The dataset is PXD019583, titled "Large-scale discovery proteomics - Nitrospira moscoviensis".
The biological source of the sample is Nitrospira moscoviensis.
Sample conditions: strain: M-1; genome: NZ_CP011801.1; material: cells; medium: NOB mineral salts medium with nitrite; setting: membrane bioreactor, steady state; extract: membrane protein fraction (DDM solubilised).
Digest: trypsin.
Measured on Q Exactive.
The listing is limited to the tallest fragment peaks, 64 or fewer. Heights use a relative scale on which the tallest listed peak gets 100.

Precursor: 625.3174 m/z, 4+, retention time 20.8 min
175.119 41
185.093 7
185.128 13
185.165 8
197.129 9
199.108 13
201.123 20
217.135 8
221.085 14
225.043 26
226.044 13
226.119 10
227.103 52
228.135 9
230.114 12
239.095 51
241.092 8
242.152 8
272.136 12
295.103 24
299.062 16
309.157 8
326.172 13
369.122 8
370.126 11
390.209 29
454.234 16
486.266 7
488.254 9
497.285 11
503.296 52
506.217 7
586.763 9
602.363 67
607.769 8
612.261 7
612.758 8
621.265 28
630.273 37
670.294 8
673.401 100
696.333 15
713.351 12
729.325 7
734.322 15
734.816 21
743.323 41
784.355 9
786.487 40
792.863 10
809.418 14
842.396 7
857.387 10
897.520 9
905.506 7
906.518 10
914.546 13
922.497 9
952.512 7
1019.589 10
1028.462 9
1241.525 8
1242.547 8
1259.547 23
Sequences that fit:
1) QYRQHEADSGSPEVQIAVLTNR, almost certain
PTMs: none | Formula: C105H168N34O37 | Error: +3.8 ppm | Bond coverage: 13 of 21 | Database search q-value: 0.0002 | Source protein: Small ribosomal subunit protein uS15 (rpsO, A0A0K2GIR7) | Location: 14-35
Fragment assignments:
175.119 41 y1
185.093 7 internal SP
185.128 13 internal IA
185.165 8 ?
197.129 9 ?
199.108 13 internal PE-CO
201.123 20 ?
217.135 8 ?
221.085 14 ?
225.043 26 ?
226.044 13 ?
226.119 10 ?
227.103 52 internal PE
228.135 9 internal VQ
230.114 12 ?
239.095 51 ?
241.092 8 ?
242.152 8 internal QI
272.136 12 y2-NH3
295.103 24 ?
299.062 16 ?
309.157 8 ?
326.172 13 internal PEV
369.122 8 ?
370.126 11 ?
390.209 29 y3
454.234 16 internal PEVQ
486.266 7 y4-NH3
488.254 9 ?
497.285 11 ?
503.296 52 y4
506.217 7 b8-NH3(2+)
586.763 9 b10(2+)
602.363 67 y5
607.769 8 ?
612.261 7 ?
612.758 8 ?
621.265 28 b11-H2O(2+)
630.273 37 b11(2+)
670.294 8 b12-NH3(2+)
673.401 100 y6
696.333 15 b5-NH3
713.351 12 b5
729.325 7 ?
734.322 15 b13-H2O(2+)
734.816 21 b13-NH3(2+)
743.323 41 b13(2+)
784.355 9 b14-NH3(2+)
786.487 40 y7
792.863 10 b14(2+)
809.418 14 ?
842.396 7 b6
857.387 10 ?
897.520 9 y8-NH3
905.506 7 ?
906.518 10 ?
914.546 13 y8
922.497 9 ?
952.512 7 ?
1019.589 10 ?
1028.462 9 b8
1241.525 8 b11-H2O
1242.547 8 ?
1259.547 23 b11